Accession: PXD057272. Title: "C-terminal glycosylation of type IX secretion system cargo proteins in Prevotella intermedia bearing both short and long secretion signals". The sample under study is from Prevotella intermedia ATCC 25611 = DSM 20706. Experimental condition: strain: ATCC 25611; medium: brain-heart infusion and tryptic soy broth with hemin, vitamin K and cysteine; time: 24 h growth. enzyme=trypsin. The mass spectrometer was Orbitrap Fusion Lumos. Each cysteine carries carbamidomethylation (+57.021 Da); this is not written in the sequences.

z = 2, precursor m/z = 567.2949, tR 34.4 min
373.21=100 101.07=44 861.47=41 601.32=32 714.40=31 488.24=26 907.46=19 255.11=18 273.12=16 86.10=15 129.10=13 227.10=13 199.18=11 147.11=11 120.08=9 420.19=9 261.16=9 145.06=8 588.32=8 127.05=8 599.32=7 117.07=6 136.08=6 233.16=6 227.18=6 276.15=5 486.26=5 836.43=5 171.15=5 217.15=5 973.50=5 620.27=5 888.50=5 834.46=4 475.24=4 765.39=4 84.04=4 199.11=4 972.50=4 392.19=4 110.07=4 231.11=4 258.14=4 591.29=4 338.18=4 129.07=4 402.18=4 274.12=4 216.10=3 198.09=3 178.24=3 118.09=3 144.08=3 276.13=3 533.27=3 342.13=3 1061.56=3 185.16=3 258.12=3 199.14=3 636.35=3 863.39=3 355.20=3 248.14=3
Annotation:
- imm. E-H2O, 84.04
- imm. L/I, 86.10
- imm. Q, 101.07
- a2, 117.07
- imm. F, 120.08
- b2-H2O, 127.05
- y1-H2O, 129.10
- b2, 145.06
- y1, 147.11
- int. SQ-H2O, 198.09
- int. PE-CO, 199.11
- int. II-CO, 199.18
- int. SQ, 216.10
- int. PE, 227.10
- int. II, 227.18
- int. FI-CO, 233.16
- int. QF-CO, 248.14
- b3-H2O, 255.11
- y2-H2O, 258.14
- int. FI, 261.16
- b3, 273.12
- int. QF, 276.13
- y2, 276.15
- int. DPE, 342.13
- y3-H2O, 355.20
- y3, 373.21
- a4, 392.19
- b4-H2O, 402.18
- b4, 420.19
- y8-H2O++, 486.26
- y4, 488.24
- b5, 533.27
- y5, 601.32
- y6, 714.40
- y7, 861.47
- y8-NH3, 972.50
Plausible peptides: {"GSQFIIDPEK": 0.99}
Mass error: -1.1 ppm
Intensity explained: 79%
Cleavages seen: 8 of 9
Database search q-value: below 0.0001
Measured neutral mass: 1132.575 Da